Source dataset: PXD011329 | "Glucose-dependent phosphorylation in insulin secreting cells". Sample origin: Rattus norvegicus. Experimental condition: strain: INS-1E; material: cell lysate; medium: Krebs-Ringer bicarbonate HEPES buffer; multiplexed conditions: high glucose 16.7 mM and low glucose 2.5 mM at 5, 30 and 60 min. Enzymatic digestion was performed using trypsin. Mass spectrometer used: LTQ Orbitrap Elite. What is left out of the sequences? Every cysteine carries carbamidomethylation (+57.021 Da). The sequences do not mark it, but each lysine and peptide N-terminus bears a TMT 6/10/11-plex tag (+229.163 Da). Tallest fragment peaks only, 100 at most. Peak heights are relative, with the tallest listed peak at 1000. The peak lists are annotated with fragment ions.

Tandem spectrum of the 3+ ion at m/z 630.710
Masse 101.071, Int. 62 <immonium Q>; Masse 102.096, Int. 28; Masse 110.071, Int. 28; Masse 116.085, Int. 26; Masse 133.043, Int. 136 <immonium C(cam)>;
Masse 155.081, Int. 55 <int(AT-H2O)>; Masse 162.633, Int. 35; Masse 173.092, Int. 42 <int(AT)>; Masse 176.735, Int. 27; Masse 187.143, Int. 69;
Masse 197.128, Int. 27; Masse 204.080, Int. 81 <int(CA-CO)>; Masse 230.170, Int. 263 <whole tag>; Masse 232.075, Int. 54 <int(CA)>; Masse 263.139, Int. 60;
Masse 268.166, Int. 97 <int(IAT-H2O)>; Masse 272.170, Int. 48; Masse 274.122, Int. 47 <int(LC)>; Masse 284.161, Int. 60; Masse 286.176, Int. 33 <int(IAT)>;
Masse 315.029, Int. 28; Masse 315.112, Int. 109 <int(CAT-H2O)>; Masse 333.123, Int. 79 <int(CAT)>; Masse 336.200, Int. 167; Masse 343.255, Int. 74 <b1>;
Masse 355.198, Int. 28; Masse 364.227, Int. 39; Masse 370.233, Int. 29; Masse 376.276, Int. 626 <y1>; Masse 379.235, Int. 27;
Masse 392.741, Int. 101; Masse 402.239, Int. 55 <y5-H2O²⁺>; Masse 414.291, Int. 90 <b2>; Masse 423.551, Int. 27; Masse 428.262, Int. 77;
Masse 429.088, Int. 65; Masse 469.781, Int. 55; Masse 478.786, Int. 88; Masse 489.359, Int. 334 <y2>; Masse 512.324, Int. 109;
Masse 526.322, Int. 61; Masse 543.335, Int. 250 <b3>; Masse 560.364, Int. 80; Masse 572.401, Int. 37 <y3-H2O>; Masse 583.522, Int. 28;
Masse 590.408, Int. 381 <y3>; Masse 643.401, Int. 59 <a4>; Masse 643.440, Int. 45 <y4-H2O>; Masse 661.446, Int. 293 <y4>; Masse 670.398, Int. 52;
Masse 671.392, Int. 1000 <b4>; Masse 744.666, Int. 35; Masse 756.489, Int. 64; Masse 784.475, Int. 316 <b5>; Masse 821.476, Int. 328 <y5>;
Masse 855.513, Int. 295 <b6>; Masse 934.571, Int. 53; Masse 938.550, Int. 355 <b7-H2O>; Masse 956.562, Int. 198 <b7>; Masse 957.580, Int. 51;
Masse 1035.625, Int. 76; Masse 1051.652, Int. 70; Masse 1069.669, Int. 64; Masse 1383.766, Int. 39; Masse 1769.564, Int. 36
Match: LAEQIATLCATLK
Reliability: confident
PTMs: only the fixed ones | Monoisotopic mass: 1889.1062 Da | Share of listed intensity explained: 75% | Source protein: Syntaxin-binding protein 1 (Stxbp1, P61765) | Taxon: Rattus norvegicus | Residues whose order the peaks leave open: none